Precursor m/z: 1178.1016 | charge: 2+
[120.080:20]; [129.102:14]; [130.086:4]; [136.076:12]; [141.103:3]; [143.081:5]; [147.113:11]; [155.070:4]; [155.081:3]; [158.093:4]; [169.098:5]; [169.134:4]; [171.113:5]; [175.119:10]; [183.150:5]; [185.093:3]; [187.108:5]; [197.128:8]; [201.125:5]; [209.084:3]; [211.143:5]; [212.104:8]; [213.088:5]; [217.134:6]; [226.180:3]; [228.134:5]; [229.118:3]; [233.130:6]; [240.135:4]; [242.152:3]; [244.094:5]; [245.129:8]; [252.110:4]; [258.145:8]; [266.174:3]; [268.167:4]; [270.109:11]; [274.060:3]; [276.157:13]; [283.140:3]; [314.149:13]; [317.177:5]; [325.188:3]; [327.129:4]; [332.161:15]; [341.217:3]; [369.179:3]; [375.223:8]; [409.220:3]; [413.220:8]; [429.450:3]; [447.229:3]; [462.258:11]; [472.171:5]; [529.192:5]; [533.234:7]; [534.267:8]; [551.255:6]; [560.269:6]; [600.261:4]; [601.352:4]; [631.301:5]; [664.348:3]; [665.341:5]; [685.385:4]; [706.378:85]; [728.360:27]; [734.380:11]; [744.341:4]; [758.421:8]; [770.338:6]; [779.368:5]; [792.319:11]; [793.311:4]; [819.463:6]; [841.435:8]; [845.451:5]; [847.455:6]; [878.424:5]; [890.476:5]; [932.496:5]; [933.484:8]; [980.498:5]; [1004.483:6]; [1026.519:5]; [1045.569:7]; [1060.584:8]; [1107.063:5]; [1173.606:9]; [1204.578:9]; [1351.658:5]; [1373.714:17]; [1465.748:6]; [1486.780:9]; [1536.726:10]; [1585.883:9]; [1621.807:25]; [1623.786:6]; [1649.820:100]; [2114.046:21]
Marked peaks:
ion	m/z
b17	1649.820
y6	706.378
y20	2114.046
Imm-F	120.080
internal PFS	332.161
y1-H2O	129.102
internal PFS-H2O	314.149
y2	276.157
y4	462.258
b9	792.319
y1	147.113
b16	1536.726
b13	1204.578
y2-H2O	258.145
y3	375.223
internal PF	245.129
b6	533.234
y7	819.463
internal PF-CO	217.134
b11	1004.483
internal SV-H2O	169.098
internal LP	211.143
internal SV	187.108
internal AV	171.113
b14	1351.658
internal LP-CO	183.150
internal IS	201.125
y18 2+	980.498
b2	143.081
internal AVG	228.134
y21 2+	1107.063
y1-NH3	130.086
b3	242.152
internal VE	229.118
internal AVGP	325.188
internal GP	155.081
Possible peptides:
1) AAVGPDSGDVISIFNALPFSVEK, carrying a sodium ion in place of a proton (+21.982 Da) at an undetermined site (90%)
Protein's organism: Candidatus Methylomirabilis
Observed mass: 2354.189 Da

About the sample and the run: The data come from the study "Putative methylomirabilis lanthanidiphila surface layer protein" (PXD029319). Species of origin: Candidatus Methylomirabilis lanthanidiphila. Experimental condition: material: enriched S-layer patches from bioreactor enrichment culture; medium: nitrite mineral medium with methane; extract: S-layer enrichment (SDS boiling, ultracentrifugation). Protease: trypsin. Instrument used: Q Exactive.